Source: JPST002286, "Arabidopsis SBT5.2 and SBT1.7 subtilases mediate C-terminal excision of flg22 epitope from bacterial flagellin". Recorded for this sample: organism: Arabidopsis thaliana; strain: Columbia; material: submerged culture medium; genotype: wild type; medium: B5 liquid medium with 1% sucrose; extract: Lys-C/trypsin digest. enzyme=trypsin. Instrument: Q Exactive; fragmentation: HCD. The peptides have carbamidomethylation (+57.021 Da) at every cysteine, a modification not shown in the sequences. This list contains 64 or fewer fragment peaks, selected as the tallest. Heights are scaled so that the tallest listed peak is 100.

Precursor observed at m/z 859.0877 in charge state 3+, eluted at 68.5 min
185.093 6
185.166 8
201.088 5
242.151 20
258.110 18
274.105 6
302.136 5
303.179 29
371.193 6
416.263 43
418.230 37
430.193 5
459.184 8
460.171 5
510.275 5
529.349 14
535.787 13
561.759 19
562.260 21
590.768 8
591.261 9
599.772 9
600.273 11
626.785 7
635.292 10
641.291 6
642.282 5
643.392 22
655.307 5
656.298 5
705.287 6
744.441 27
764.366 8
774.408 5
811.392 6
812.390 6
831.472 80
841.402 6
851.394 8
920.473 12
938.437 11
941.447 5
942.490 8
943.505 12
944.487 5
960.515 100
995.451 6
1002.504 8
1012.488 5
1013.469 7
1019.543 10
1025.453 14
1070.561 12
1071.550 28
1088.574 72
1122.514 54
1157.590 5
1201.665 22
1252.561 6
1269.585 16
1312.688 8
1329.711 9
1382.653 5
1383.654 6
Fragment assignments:
ion	m/z
y4	418.230
y7 +SCV	764.366
y8 +S	851.394
y9 +S	938.437
y10 +S	1025.453
y11 +P	1122.514
y11++	561.759
y12 +F	1269.585
y12++	635.292
y13 +L	1382.653
b8	920.473
b9 +V	1019.543
y12-NH3	1252.561
y12-NH3++	626.785
b7-H2O	774.408
b9-NH3	1002.504
b10-H2O	1088.574
a2	185.166
VPSS internal	371.193
y11++ 13C	562.260
y13 13C	1383.654
Possible peptides:
* VLDSYTIQVSSLFPSSSSCVPSSK: highly likely
Modifications: only the fixed ones; Cleavages seen: 10 of 23; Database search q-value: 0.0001; Measured neutral mass: 2574.241 Da; Order not fixed by the main ion series: V1-Q8, S18-V20, P21-K24